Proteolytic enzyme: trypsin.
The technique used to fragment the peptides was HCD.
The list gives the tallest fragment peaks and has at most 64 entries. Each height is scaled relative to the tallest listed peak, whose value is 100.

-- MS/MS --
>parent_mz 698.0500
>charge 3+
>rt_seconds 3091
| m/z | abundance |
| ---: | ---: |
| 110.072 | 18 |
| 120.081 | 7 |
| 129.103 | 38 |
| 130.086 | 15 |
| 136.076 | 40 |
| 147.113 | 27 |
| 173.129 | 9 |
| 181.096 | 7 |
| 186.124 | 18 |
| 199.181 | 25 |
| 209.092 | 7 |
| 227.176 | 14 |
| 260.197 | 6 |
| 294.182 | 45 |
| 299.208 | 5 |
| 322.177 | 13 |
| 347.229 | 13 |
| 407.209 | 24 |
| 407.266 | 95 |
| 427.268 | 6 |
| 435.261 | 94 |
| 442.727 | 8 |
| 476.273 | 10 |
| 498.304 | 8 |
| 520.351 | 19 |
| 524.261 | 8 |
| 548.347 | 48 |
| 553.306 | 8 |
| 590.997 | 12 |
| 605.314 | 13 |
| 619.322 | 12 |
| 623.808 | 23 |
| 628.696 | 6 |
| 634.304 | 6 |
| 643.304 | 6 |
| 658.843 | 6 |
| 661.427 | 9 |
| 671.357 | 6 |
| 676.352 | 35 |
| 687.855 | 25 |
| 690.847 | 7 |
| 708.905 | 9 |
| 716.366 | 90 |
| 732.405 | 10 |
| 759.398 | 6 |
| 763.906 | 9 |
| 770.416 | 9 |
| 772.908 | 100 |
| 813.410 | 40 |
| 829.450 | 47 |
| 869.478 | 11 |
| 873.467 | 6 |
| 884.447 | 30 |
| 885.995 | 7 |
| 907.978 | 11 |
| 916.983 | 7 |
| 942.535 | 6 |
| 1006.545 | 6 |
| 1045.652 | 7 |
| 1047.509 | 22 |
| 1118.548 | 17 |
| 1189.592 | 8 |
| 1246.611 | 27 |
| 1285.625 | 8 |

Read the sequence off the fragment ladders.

Since the precursor at m/z 698.0500 has charge 3+, its neutral mass is 2091.128 Da.

The y series goes from the C-terminus, and its starting value is water plus a proton (19.018):
y1 147.113: +128.095 = K
y2 260.197: +113.084 = L/I
y3 347.229: +87.032 = S
y4 476.273: +129.044 = E
y5 605.314: +129.041 = E
y6 676.352: +71.038 = A
y7 813.410: +137.058 = H
y8 884.447: +71.037 = A
y9 1047.509: +163.062 = Y
y10 1118.548: +71.039 = A
y11 1189.592: +71.044 = A
y12 1246.611: +57.019 = G
What is left from the last y ion to MH+: 845.52 = unidentified residues

For the b series, read from the N-terminus and start from a proton (1.007):
b2 209.092: +208.085 = a gap (could be A + H, in either order)
b3 322.177: +113.085 = L/I
b4 435.261: +113.084 = L/I
b5 548.347: +113.086 = L/I
b6 661.427: +113.080 = L/I
b? 1045.652: +384.225 = unidentified residues

From b 661.427, y 1246.611 and the neutral mass: 185.10 = a gap (could be G + K, in either order)

These singly charged ions give only part of the sequence: <208.085>LLLL<185.10>GAAYAHAEESLK. Leu and Ile weigh the same, so both are written L.

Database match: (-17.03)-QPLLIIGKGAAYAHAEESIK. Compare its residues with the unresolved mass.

208.085 Da is (-17.03)-QP, whose residues add up to 208.085.
185.10 Da is GK, whose residues add up to 185.116.
Total: 2091.136 Da calculated, 2091.128 Da from the precursor.

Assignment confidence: good, 90%
Peaks accounted for: 110.07 = immonium H | 129.10 = y1-H2O+ | 130.09 = y1-NH3+ | 136.08 = immonium Y | 147.11 = y1+ | 181.10 = a2+ | 186.12 = GK internal | 199.18 = LL-CO internal | 209.09 = b2+ | 227.18 = LL internal | 260.20 = y2+ | 294.18 = a3+ | 299.21 = IGK internal | 322.18 = b3+ | 347.23 = y3+ | 407.21 = y7++ | 407.27 = a4+ | 435.26 = b4+ | 442.73 = y8++ | 476.27 = y4+ | 520.35 = a5+ | 524.26 = y9++ | 548.35 = b5+ | 591.00 = y17+++ | 605.31 = y5+ | 623.81 = y12++ | 628.70 = y18+++ | 661.43 = b6+ | 676.35 = y6+ | 687.86 = y13++ | 708.91 = b14++ | 716.37 = y14++ | 763.91 = y15-H2O++ | 772.91 = y15++ | 813.41 = y7+ | 829.45 = y16++ | 873.47 = b17++ | 884.45 = y8+ | 886.00 = y17++ | 907.98 = b18-H2O++ | 916.98 = b18++ | 942.54 = y18++ | 1045.65 = b11+ | 1047.51 = y9+ | 1118.55 = y10+ | 1189.59 = y11+ | 1246.61 = y12+